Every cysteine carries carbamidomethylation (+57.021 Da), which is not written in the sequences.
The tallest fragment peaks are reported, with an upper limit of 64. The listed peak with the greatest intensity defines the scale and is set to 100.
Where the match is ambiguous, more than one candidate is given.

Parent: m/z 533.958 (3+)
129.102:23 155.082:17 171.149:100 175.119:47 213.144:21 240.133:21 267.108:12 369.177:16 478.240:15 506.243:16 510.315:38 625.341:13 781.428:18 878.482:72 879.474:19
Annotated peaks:
175.119 y1 +R
510.315 y4 +VHV
625.341 y5 +D
781.428 y7 +GV
878.482 y8 +P
171.149 a2
155.082 internal PG
267.108 internal EH
369.177 internal PGVD
Possible peptides: {"VVEKEHPGVDVHVR": "90%"}
Mods: none
From protein: PhoH-like protein (MTE01_25140, A0A4Y3QNM9)
Neutral mass: 1598.852 Da

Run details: Organism: Microbacterium sp. LEw-1055. Conditions of this sample: strain: Viu22. Digest: trypsin. Measured on Q Exactive HF.